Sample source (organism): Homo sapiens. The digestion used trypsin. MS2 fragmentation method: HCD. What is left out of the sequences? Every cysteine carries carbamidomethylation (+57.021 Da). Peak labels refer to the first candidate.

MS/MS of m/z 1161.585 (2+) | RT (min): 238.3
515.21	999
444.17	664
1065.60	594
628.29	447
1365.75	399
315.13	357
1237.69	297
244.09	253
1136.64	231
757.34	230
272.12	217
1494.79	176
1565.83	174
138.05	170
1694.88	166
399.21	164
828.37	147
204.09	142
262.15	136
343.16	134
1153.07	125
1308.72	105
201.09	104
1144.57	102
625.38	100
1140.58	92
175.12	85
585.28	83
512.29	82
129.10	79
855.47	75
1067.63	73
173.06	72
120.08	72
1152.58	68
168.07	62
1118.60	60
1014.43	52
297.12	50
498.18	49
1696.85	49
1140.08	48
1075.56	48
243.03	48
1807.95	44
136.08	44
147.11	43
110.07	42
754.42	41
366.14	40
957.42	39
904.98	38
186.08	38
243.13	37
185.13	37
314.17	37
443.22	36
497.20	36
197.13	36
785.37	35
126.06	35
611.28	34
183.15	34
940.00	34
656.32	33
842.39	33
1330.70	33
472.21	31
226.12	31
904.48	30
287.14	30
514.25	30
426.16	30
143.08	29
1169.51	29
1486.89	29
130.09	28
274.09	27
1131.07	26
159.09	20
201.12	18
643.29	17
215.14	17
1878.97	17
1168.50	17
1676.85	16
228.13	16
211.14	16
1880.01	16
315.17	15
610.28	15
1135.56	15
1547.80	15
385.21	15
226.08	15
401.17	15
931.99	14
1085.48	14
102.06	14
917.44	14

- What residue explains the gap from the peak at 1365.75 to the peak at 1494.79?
  The gap comes to 129.04. The residue that fits is glutamate (E), residue mass 129.04.

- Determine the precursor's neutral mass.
  First m/z − 1.00728, then × 2: 2321.155 Da.

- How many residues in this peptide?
  Number of residues: 22.

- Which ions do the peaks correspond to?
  {"102.06": "imm. E", "110.07": "imm. H", "143.08": "AA internal", "173.06": "b1+", "175.12": "y1+", "183.15": "PL-CO internal", "185.13": "AI internal", "197.13": "LT-H2O internal", "201.09": "AE internal", "211.14": "PL internal", "215.14": "LT internal", "226.08": "b2-H2O+", "243.13": "IE internal", "244.09": "b2+", "262.15": "y2+", "272.12": "AAE internal", "287.14": "a3+", "297.12": "b3-H2O+", "314.17": "EAI internal", "315.13": "b3+", "343.16": "AAEA internal", "385.21": "AEAI internal", "399.21": "y3+", "426.16": "b4-H2O+", "443.22": "EAIE internal", "444.17": "b4+", "497.20": "b5-H2O+", "512.29": "y4+", "515.21": "b5+", "610.28": "b6-H2O+", "625.38": "y5+", "628.29": "b6+", "754.42": "y6+", "757.34": "b7+", "828.37": "b8+", "855.47": "y7+", "904.48": "y17++", "904.98": "y17++ M+1", "940.00": "y18++", "957.42": "b9+", "1014.43": "b10+", "1065.60": "y9+", "1075.56": "y21++", "1085.48": "b11+", "1136.64": "y10+", "1152.58": "prec-H2O++", "1153.07": "prec-NH3++", "1237.69": "y11+", "1308.72": "y12+", "1365.75": "y13+", "1494.79": "y14+", "1547.80": "y15-H2O+", "1565.83": "y15+", "1676.85": "y16-H2O+", "1694.88": "y16+", "1807.95": "y17+"}

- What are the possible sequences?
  {"[Carbamyl]-EAAEAIEAEGATAPLTELLHSR": "high"}

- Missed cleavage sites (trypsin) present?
  Zero.

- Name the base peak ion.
  The ion b5+ gives the peak at m/z 515.21; it corresponds to the first 5 residues (EAAEA), charge 1+.

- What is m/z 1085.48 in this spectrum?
  The ion b11+ gives the peak at m/z 1085.48; it corresponds to the first 11 residues (EAAEAIEAEGA), charge 1+.